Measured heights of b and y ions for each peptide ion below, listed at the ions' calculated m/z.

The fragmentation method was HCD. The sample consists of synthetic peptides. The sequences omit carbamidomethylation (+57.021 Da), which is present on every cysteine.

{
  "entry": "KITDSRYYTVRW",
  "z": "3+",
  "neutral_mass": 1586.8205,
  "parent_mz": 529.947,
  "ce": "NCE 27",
  "MZ": [205.097, 242.186, 343.234, 351.201, 361.198, 432.732, 458.261, 460.267, 514.264, 561.314, 564.788, 565.791, 614.322, 623.304, 673.828, 692.373, 724.378, 730.370, 887.441],
  "intensity": [1, 5, 1, 1, 1, 1, 19, 1, 1, 2, 3, 91, 1, 6, 100, 1, 1, 76, 1],
  "ann": ["y1", "b2", "b3", "b6^2", "y2", "b7^2", "b4", "y3", "b8^2", "y4", "b9^2", "y8^2", "b10^2", "y9^2", "y10^2", "b11^2", "y5", "y11^2", "y6"]
}

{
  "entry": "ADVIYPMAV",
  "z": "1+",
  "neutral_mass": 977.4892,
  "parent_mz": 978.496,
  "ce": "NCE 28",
  "MZ": [187.071, 189.123, 286.140, 320.164, 399.224, 417.217, 562.287, 580.280, 659.340, 693.364, 790.380, 861.417],
  "intensity": [1, 2, 38, 6, 34, 100, 13, 31, 3, 1, 2, 3],
  "ann": ["b2", "y2", "b3", "y3", "b4", "y4", "b5", "y5", "b6", "y6", "b7", "b8"]
}

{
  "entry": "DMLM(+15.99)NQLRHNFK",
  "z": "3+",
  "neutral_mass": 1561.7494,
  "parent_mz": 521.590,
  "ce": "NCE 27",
  "MZ": [147.113, 247.075, 294.181, 351.196, 360.159, 407.738, 408.224, 471.767, 528.789, 545.283, 602.306, 635.295, 658.848, 701.384, 708.829, 814.468, 1056.570],
  "intensity": [3, 22, 1, 1, 3, 1, 1, 2, 15, 2, 46, 1, 100, 1, 1, 1, 1],
  "ann": ["y1", "b2", "y2", "y5^2", "b3", "y6^2", "y3", "y7^2", "y8^2", "y4", "y9^2", "b10^2", "y10^2", "y5", "b11^2", "y6", "y8"]
}

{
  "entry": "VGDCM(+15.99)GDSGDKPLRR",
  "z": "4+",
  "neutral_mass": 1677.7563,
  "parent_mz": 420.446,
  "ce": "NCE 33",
  "MZ": [157.097, 175.119, 271.182, 272.124, 281.172, 310.182, 331.220, 335.230, 367.532, 392.743, 416.544, 421.254, 432.155, 444.304, 464.770, 469.887, 508.229, 522.283, 541.357, 550.794, 579.190, 624.312, 636.212, 669.452, 704.327, 751.239],
  "intensity": [5, 17, 10, 5, 3, 10, 1, 100, 1, 4, 1, 14, 10, 1, 67, 8, 1, 13, 7, 57, 2, 13, 1, 3, 3, 1],
  "ann": ["b2", "y1", "y4^2", "b3", "y7^3", "y8^3", "y2", "y5^2", "y10^3", "y6^2", "y11^3", "y7^2", "b4", "y3", "y8^2", "y12^3", "y13^3", "y9^2", "y4", "y10^2", "b5", "y11^2", "b6", "y5", "y12^2", "b7"]
}

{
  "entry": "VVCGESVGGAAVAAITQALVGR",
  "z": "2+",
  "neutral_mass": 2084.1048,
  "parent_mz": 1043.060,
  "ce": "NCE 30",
  "MZ": [175.119, 232.140, 331.209, 359.175, 444.293, 515.330, 545.239, 632.271, 731.339, 744.436, 788.361, 857.520, 916.419, 928.557, 987.456, 999.595, 1086.525, 1098.663, 1169.700, 1228.599, 1297.759, 1354.780, 1453.849],
  "intensity": [37, 69, 27, 15, 16, 17, 27, 28, 20, 56, 12, 29, 23, 40, 22, 95, 16, 45, 47, 15, 36, 100, 16],
  "ann": ["y1", "y2", "y3", "b3", "y4", "y5", "b5", "b6", "b7", "y7", "b8", "y8", "b10", "y9", "b11", "y10", "b12", "y11", "y12", "b14", "y14", "y15", "y16"]
}

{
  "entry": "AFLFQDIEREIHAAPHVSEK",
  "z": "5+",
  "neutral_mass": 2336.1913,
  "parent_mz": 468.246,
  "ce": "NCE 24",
  "MZ": [147.113, 219.113, 332.197, 348.687, 363.187, 363.533, 419.725, 462.256, 488.254, 501.595, 539.290, 544.796, 577.632, 620.318, 669.341, 696.367, 707.036, 767.405, 865.945, 1031.529],
  "intensity": [6, 32, 4, 9, 6, 3, 4, 9, 8, 6, 7, 4, 35, 100, 85, 11, 6, 4, 7, 4],
  "ann": ["y1", "b2", "b3", "y6^2", "y3", "y10^3", "y8^2", "y4", "y9^2", "y13^3", "y14^3", "y10^2", "y15^3", "y16^3", "y17^3", "y6", "y18^3", "y7", "y15^2", "b18^2"]
}

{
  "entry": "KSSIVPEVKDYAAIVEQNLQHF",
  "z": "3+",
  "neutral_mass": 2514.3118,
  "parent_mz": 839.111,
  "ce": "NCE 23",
  "MZ": [166.086, 216.134, 303.145, 416.250, 431.204, 507.754, 515.319, 542.306, 544.288, 564.296, 612.372, 623.838, 658.331, 659.356, 694.875, 741.414, 751.417, 786.389, 800.951, 838.426, 840.483, 865.472, 887.960, 915.432, 929.501, 968.578, 986.523, 1001.007, 1014.500, 1043.065, 1050.542, 1107.084, 1107.094, 1127.584, 1150.600, 1194.116, 1198.621, 1269.659],
  "intensity": [9, 7, 23, 12, 9, 3, 76, 9, 7, 3, 3, 8, 14, 15, 26, 7, 64, 21, 41, 100, 20, 20, 7, 47, 11, 4, 11, 38, 60, 8, 12, 15, 15, 21, 9, 15, 16, 6],
  "ann": ["y1", "b2", "y2", "b4", "y3", "y8^2", "b5", "b10^2", "y4", "y9^2", "b6", "b11^2", "y5", "b12^2", "b13^2", "b7", "b14^2", "y6", "b15^2", "y14^2", "b8", "b16^2", "y15^2", "y7", "b17^2", "b9", "b18^2", "y17^2", "y8", "b19^2", "y18^2", "y19^2", "b20^2", "y9", "y20^2", "y21^2", "y10", "y11"]
}

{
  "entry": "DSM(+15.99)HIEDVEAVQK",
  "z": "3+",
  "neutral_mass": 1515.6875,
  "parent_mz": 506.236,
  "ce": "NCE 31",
  "MZ": [147.113, 203.066, 275.171, 337.198, 365.147, 374.240, 422.661, 445.277, 487.161, 574.320, 584.304, 600.245, 657.822, 673.388, 701.338, 729.287, 788.415, 844.314, 917.457, 943.383, 1030.542],
  "intensity": [42, 10, 31, 8, 21, 30, 15, 80, 17, 100, 11, 25, 18, 18, 11, 14, 22, 75, 9, 25, 8],
  "ann": ["y1", "b2", "y2", "y6^2", "b6^2", "y3", "b7^2", "y4", "b4", "y5", "y10^2", "b5", "y11^2", "y6", "y12^2", "b6", "y7", "b7", "y8", "b8", "y9"]
}

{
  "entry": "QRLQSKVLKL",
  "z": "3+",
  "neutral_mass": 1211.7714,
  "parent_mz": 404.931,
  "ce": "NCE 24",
  "MZ": [132.102, 236.678, 260.197, 263.658, 285.167, 300.726, 344.242, 371.222, 373.281, 398.251, 420.756, 472.349, 477.298, 526.310, 541.346, 542.864, 600.444, 613.342, 687.476, 741.437, 840.505, 953.589],
  "intensity": [48, 3, 20, 6, 6, 4, 7, 8, 12, 11, 17, 28, 36, 20, 100, 3, 5, 19, 10, 10, 13, 21],
  "ann": ["y1", "y4^2", "y2", "b4^2", "b2", "y5^2", "y6^2", "b6^2", "y3", "b3", "b7^2", "y4", "b8^2", "b4", "b9^2", "y9^2", "y5", "b5", "y6", "b6", "b7", "b8"]
}

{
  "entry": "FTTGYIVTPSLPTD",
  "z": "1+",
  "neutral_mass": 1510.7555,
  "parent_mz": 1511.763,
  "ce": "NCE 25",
  "MZ": [332.145, 445.229, 532.261, 570.256, 629.314, 683.340, 730.362, 782.408, 829.430, 883.456, 942.514, 980.509, 1067.541, 1162.599, 1180.625],
  "intensity": [37, 7, 1, 10, 100, 17, 48, 17, 12, 40, 4, 8, 10, 32, 34],
  "ann": ["y3", "y4", "y5", "b5", "y6", "b6", "y7", "b7", "y8", "b8", "y9", "b9", "b10", "y11", "b11"]
}

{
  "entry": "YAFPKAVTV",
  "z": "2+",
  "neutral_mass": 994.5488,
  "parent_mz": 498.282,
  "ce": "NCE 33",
  "MZ": [118.086, 219.134, 235.108, 304.166, 307.697, 318.202, 381.231, 382.176, 389.239, 479.229, 517.334, 607.324, 614.387, 678.361, 761.456, 777.429, 832.493, 878.477],
  "intensity": [30, 44, 98, 1, 9, 1, 4, 6, 2, 1, 14, 2, 100, 16, 34, 18, 8, 6],
  "ann": ["y1", "y2", "b2", "b5^2", "y6^2", "y3", "y7^2", "b3", "y4", "b4", "y5", "b5", "y6", "b6", "y7", "b7", "y8", "b8"]
}

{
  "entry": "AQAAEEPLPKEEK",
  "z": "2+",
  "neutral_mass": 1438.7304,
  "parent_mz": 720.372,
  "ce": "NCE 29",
  "MZ": [147.113, 200.103, 271.140, 276.155, 342.177, 405.198, 420.745, 471.220, 485.266, 533.293, 549.787, 585.306, 600.262, 620.825, 630.346, 684.854, 697.315, 743.430, 810.399, 840.483, 969.525, 1098.568, 1164.589, 1169.605, 1240.642, 1293.632],
  "intensity": [6, 72, 52, 9, 13, 6, 2, 9, 1, 4, 2, 7, 9, 24, 81, 5, 1, 5, 6, 100, 25, 40, 7, 40, 71, 4],
  "ann": ["y1", "b2", "b3", "y2", "b4", "y3", "y7^2", "b5", "y8^2", "y4", "y9^2", "y10^2", "b6", "y11^2", "y5", "y12^2", "b7", "y6", "b8", "y7", "y8", "y9", "b11", "y10", "y11", "b12"]
}

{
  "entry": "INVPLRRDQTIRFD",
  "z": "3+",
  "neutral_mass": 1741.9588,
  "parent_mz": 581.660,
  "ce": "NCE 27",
  "MZ": [134.045, 228.134, 281.113, 327.203, 425.275, 482.788, 525.770, 546.817, 550.298, 597.341, 653.883, 708.889, 779.405, 815.445],
  "intensity": [12, 61, 11, 11, 8, 100, 6, 7, 6, 4, 6, 14, 38, 10],
  "ann": ["y1", "b2", "y2", "b3", "b7^2", "b8^2", "y8^2", "b9^2", "y4", "b10^2", "b11^2", "y11^2", "y6", "y13^2"]
}